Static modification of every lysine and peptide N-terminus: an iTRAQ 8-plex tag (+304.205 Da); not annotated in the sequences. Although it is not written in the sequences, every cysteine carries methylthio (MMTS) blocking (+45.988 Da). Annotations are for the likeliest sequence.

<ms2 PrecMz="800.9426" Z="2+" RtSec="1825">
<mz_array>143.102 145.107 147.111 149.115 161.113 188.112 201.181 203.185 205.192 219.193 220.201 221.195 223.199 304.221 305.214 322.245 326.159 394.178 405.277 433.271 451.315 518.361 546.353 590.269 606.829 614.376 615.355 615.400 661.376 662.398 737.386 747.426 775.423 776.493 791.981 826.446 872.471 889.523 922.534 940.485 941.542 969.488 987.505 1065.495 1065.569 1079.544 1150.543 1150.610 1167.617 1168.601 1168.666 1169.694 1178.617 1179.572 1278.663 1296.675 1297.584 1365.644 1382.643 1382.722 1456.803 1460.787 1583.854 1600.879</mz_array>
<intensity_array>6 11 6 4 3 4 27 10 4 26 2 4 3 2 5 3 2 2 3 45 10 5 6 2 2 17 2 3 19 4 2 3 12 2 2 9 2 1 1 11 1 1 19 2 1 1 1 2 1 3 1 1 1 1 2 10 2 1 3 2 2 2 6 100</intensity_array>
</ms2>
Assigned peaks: 451.315 = y1 +K | 614.376 = y2 +Y | 826.446 = y4 +PD | 940.485 = y5 +N | 1168.601 = y7 +ID | 433.271 = b1 +Q | 546.353 = b2 +I | 661.376 = b3 +D | 775.423 = b4 +N | 872.471 = b5 +P | 987.505 = b6 +D | 1150.543 = b7 +Y | 1150.610 = y7-H2O | 969.488 = b6-H2O | 405.277 = a1 | 518.361 = a2 | 747.426 = a4
Possible identities:
1. QIDNPDYK (prob. 99%)
Modifications: only the fixed ones
Molecular formula: C57[13C]14H113N17[15N]2O22
Share of listed intensity explained: 37%
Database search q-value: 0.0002
Taxon: Homo sapiens
Order taken from the database: none

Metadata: Sample species: Homo sapiens. Conditions of this sample: strain: Calu-3; material: cells. Digestion protease: trypsin. Acquisition instrument: TripleTOF 5600.